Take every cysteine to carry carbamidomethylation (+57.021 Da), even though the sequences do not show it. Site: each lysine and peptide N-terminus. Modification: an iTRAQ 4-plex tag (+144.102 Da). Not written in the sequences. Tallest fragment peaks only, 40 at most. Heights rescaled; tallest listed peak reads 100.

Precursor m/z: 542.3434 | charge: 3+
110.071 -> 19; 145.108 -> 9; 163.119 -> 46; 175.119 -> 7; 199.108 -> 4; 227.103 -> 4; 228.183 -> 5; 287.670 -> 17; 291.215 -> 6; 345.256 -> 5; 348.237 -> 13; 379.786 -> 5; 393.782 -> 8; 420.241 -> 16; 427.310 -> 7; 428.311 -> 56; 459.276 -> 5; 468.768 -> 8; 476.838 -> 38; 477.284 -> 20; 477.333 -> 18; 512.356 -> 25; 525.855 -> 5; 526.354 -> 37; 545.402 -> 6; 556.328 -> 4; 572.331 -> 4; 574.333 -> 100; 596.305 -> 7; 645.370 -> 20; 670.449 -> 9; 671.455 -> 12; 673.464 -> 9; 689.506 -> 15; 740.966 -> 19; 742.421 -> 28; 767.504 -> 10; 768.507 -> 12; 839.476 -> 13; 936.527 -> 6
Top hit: KKPPPAPEGK
Conf.: confident
Other possibilities: none
Chemical formula: C64[13C]12H129N17[15N]4O17
Calculated mass: 1624.0159 Da
Share of listed intensity explained: 50%
Bond coverage: 8 of 9
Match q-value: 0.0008
Organism: Homo sapiens
Measured neutral mass: 1624.008 Da
Interpreted peaks: 199.108 is int(PE-28), 227.103 is int(PE), 287.670 is y4^2, 291.215 is y1, 345.256 is b2^2, 348.237 is y2, 393.782 is b3^2, 420.241 is y7^2, 468.768 is y8^2, 477.284 is y3, 526.354 is b6^2, 556.328 is y4-18, 574.333 is y4, 645.370 is y5, 689.506 is b2, 742.421 is y6, 839.476 is y7, 936.527 is y8

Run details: The sample was prepared from Homo sapiens. Experimental condition: strain: HCT116; material: cells; health: colorectal cancer; itraq mix: metastatic clone (116, 117) vs non-metastatic parent clone (114, 115). The digest was prepared with trypsin. Mass spectrometer used: LTQ Orbitrap Velos.